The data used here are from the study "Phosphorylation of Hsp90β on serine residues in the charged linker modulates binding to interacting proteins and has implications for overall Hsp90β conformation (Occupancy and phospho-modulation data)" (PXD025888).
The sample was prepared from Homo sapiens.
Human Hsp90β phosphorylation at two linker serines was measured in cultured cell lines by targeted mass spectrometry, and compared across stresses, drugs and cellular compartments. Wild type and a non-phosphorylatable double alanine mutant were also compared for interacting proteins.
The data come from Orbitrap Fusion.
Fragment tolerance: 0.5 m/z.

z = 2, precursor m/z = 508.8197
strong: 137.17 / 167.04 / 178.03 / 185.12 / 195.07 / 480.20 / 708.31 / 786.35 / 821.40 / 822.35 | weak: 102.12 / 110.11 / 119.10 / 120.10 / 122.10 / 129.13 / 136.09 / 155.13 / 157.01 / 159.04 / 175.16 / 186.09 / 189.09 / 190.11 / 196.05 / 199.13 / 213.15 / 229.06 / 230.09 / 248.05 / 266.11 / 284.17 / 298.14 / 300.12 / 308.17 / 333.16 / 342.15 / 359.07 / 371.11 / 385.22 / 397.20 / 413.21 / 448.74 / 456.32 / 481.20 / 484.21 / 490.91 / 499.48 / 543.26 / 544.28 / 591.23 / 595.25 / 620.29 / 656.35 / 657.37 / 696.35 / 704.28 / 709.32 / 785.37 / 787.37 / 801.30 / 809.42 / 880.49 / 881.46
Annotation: -
Rank 1: none found
Observed mass: 1015.625 Da